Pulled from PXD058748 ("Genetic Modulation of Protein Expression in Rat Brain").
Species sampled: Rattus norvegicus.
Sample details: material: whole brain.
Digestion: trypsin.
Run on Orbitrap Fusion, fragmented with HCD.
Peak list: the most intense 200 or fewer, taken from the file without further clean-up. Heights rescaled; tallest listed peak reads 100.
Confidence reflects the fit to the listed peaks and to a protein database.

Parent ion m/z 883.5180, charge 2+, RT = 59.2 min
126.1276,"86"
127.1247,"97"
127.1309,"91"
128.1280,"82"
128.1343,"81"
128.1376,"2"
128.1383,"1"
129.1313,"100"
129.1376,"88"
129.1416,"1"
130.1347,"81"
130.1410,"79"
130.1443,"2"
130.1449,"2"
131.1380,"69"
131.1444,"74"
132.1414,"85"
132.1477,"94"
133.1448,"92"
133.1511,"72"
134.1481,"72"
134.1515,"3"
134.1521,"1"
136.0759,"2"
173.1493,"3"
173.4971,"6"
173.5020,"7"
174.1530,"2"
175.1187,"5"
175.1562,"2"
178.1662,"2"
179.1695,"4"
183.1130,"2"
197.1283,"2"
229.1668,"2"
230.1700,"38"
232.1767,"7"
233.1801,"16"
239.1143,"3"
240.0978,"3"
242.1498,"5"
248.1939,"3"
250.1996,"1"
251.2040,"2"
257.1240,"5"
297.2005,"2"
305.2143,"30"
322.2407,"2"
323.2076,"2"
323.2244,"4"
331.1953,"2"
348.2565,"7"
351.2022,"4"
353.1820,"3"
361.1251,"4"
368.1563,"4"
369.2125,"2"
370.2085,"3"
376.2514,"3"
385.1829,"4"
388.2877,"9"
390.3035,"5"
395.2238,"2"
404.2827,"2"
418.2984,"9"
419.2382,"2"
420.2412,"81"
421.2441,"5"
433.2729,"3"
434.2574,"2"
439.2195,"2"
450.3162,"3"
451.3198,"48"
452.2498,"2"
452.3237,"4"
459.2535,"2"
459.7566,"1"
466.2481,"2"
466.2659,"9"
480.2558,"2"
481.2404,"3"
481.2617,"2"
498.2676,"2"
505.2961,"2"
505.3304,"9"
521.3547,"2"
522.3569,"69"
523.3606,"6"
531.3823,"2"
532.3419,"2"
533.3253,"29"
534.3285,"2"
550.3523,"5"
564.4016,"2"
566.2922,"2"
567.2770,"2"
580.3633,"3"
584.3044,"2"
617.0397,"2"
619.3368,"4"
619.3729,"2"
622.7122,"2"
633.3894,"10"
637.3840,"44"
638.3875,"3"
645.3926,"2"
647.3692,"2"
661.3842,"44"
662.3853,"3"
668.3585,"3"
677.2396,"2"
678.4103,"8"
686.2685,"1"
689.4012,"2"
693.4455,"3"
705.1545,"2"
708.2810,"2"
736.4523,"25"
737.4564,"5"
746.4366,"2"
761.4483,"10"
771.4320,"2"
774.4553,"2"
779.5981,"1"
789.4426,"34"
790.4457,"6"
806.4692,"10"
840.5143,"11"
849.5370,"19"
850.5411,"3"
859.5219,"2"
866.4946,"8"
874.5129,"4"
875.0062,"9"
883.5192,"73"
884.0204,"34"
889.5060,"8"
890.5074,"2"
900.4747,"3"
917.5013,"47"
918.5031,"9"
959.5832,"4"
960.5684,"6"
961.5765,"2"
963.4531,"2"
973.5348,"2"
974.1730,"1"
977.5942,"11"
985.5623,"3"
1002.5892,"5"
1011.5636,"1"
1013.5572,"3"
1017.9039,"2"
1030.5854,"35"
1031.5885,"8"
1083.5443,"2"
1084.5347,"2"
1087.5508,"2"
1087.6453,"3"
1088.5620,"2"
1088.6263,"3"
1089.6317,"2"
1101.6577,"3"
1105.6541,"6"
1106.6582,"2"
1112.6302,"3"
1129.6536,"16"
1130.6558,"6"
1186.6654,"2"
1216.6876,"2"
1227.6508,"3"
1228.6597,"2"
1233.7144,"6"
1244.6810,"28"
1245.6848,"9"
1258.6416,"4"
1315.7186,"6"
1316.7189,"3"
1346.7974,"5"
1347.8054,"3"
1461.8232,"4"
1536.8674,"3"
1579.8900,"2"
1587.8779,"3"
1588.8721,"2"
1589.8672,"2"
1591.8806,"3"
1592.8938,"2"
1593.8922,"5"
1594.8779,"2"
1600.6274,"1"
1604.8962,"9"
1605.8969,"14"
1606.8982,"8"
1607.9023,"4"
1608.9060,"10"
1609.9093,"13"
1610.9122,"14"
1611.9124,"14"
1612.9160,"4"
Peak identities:
451.3198	y1 +K(+304.21)
522.3569	y2 +A
637.3840	y3 +D
736.4523	y4 +V
849.5370	y5 +L
977.5942	y6 +Q
1105.6541	y7 +Q
1233.7144	y8 +Q
1346.7974	y9 +L
420.2412	b1 +(+304.21)-D
533.3253	b2 +L
661.3842	b3 +Q
789.4426	b4 +Q
917.5013	b5 +Q
1030.5854	b6 +L
1129.6536	b7 +V
1244.6810	b8 +D
1315.7186	b9 +A
619.3729	y3-H2O
959.5832	y6-H2O
960.5684	y6-NH3
1087.6453	y7-H2O
1088.6263	y7-NH3
1216.6876	y8-NH3
771.4320	b4-H2O
900.4747	b5-NH3
1013.5572	b6-NH3
1112.6302	b7-NH3
1227.6508	b8-NH3
505.3304	a2
633.3894	a3
761.4483	a4
889.5060	a5
1002.5892	a6
1101.6577	a7
874.5129	precursor-H2O 2+
875.0062	precursor-NH3 2+
883.5192	precursor 2+
242.1498	internal LQ
257.1240	internal QQ
370.2085	internal LQQ
385.1829	internal QQQ
498.2676	internal LQQQ
305.2143	tag ion
126.1276	reporter ion
127.1247	reporter ion
127.1309	reporter ion
128.1280	reporter ion
128.1343	reporter ion
128.1376	reporter ion
128.1383	reporter ion
129.1313	reporter ion
129.1376	reporter ion
129.1416	reporter ion
130.1347	reporter ion
130.1410	reporter ion
130.1443	reporter ion
130.1449	reporter ion
131.1380	reporter ion
131.1444	reporter ion
132.1414	reporter ion
132.1477	reporter ion
133.1448	reporter ion
133.1511	reporter ion
134.1481	reporter ion
134.1515	reporter ion
134.1521	reporter ion
421.2441	b1 isotope
452.3237	y1 isotope
523.3606	y2 isotope
534.3285	b2 isotope
638.3875	y3 isotope
662.3853	b3 isotope
737.4564	y4 isotope
790.4457	b4 isotope
850.5411	y5 isotope
884.0204	precursor 2+ isotope
890.5074	a5 isotope
918.5031	b5 isotope
961.5765	y6-NH3 isotope
1031.5885	b6 isotope
1089.6317	y7-NH3 isotope
1106.6582	y7 isotope
1130.6558	b7 isotope
1228.6597	b8-NH3 isotope
1245.6848	b8 isotope
1316.7189	b9 isotope
1347.8054	y9 isotope
Top hit: (+304.21)-DLQQQLVDAK(+304.21), very high, 99%
Chemical formula: C65[13C]14H134N16[15N]4O24; Theoretical neutral mass: 1765.0231 Da; Precursor error: -0.9 ppm; Share of listed intensity explained: 83%; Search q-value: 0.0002; Observed mass: 1765.021 Da; Order taken from the database: none